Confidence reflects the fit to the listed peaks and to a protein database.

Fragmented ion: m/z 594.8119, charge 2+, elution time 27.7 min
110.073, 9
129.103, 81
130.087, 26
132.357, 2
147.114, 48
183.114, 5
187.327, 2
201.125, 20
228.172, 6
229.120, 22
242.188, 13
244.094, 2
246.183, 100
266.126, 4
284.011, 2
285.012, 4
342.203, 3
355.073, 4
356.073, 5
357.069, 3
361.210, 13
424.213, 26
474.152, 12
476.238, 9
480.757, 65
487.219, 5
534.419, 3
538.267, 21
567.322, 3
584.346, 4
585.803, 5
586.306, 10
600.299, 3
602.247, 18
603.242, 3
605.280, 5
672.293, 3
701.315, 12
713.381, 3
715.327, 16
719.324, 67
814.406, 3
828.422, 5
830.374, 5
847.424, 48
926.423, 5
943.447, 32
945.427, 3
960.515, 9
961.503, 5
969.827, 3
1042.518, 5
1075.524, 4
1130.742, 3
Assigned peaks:
y1 +K 147.114
y2 +V 246.183
y3 +D 361.210
y4 +D 476.238
y5 +E 605.280
y6 +N 719.324
y7 +K 847.424
y7^2+ 424.213
y8 +I 960.515
y8^2+ 480.757
y9 +D 1075.524
y9^2+ 538.267
b2 +LD 229.120
b3 +I 342.203
b5 +KN 584.346
b6 +E 713.381
b7 +D 828.422
b8 +D 943.447
b9 +V 1042.518
y1-18 129.103
y1-17 130.087
y2-18 228.172
y6-18 701.315
b5-17 567.322
b8-17 926.423
a2 201.125
precursor-18^2+ 585.803
precursor-17^2+ 586.306
int(IK) 242.188
int(NE) 244.094
int(NEDD) 474.152
int(KNED) 487.219
Candidate sequences:
1. LDIKNEDDVK	99%
Formula: C50H85N13O20
Mass error: +4.9 ppm
Matched intensity: 86%
Protein match: Induced myeloid leukemia cell differentiation protein Mcl-1 (MCL1, Q07820)
Position in protein: 235-244
Residues the ladder does not order: none

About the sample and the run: The sample was taken from Homo sapiens. Protease for the digest: trypsin. Fragmentation used: HCD.